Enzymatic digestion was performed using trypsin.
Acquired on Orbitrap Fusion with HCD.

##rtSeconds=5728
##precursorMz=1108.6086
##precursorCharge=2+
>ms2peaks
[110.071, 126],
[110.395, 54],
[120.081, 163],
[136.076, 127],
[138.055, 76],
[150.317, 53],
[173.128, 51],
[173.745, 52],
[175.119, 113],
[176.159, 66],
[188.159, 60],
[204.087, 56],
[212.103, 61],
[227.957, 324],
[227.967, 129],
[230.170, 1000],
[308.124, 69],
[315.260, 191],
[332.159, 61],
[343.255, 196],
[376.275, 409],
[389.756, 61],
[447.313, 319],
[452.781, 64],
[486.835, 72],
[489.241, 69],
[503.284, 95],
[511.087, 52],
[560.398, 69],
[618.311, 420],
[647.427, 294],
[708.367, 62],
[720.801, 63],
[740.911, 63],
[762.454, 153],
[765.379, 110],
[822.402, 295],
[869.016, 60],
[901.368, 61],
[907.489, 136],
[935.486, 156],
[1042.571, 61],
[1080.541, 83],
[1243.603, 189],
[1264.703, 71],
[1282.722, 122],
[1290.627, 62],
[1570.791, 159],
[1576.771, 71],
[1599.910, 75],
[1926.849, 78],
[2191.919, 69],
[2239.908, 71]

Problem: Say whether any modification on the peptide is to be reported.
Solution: Yes. Mods: a TMT 6/10/11-plex tag on the N-terminus, carbamidomethylation on C2 and a TMT 6/10/11-plex tag on K16.

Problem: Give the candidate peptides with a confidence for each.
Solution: [TMT6plex]-IC[Carbamidomethyl]DFGISGYLVDSIAK[TMT6plex]
Certainty: confident, 99%

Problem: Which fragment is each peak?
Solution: 376.275 [y1+] | 447.313 [y2+] | 560.398 [y3+] | 647.427 [y4+] | 762.454 [y5+] | 343.255 [b1+] | 503.284 [b2+] | 618.311 [b3+] | 765.379 [b4+] | 822.402 [b5+] | 935.486 [b6+] | 1264.703 [y10-NH3+] | 315.260 [a1+] | 907.489 [a6+] | 308.124 [internal SGY] | 120.081 [imm(F)] | 136.076 [imm(Y)] | 230.170 [intact tag]

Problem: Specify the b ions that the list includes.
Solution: b1, b2, b3, b4, b5 and b6.

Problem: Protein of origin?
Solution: mitogen-activated protein kinase kinase (lic, Q9U983), residues 188 to 203.

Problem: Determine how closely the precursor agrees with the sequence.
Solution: Expected m/z 1108.6055; deviation +2.8 ppm.

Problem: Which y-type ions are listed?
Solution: y1, y2, y3, y4 and y5.